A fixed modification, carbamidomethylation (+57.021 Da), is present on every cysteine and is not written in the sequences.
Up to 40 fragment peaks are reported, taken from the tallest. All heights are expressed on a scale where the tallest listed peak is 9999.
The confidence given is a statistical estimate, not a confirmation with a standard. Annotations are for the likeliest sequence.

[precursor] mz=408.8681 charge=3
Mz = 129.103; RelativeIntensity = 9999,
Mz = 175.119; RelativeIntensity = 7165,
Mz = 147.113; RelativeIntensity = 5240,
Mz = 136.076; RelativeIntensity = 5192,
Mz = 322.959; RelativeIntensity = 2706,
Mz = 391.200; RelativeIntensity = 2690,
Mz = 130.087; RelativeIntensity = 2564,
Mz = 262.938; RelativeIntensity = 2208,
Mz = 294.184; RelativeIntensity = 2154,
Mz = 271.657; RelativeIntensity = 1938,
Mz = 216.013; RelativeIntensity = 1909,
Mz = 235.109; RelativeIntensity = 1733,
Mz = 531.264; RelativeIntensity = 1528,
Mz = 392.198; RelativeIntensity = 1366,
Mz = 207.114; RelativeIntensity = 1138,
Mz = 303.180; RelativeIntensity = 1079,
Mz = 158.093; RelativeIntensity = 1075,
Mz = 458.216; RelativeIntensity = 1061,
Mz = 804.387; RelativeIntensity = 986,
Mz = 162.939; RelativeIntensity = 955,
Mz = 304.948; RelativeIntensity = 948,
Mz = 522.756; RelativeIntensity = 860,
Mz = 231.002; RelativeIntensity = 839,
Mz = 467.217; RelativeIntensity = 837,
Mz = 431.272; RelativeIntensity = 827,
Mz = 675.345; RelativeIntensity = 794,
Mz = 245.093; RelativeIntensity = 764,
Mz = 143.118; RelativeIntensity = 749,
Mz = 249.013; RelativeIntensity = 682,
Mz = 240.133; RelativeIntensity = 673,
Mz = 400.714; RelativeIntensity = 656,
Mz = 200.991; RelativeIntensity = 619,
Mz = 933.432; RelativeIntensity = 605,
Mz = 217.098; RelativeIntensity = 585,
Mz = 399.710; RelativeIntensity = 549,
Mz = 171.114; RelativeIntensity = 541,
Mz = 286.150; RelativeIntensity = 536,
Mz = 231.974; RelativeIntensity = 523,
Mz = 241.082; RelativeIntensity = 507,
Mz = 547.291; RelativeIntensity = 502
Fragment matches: y1 (175.119) | y2 (303.180) | y3 (431.272) | y5 (675.345) | y6 (804.387) | y7 (933.432) | y7^2 (467.217) | y8^2 (531.264) | y1-NH3 (158.093) | y2-NH3 (286.150) | y4-H2O^2 (271.657) | y7-H2O^2 (458.216) | y8-NH3^2 (522.756) | imm. Y (136.076)
Sequence: YKEEDEKQR
Estimated confidence: 99%
Alternative assignments: nothing close
Mods: none; Calculated mass: 1223.5782 Da; Error: +3.5 ppm; Share of listed intensity explained: 36%; Observed mass: 1223.582 Da; Residues whose order the peaks leave open: D5-E6

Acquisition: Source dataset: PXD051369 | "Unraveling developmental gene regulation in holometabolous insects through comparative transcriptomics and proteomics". Species sampled: Bombyx mori. Digestion enzyme: trypsin. The measurements used Orbitrap Exploris 480 as the mass spectrometer and HCD for fragmentation.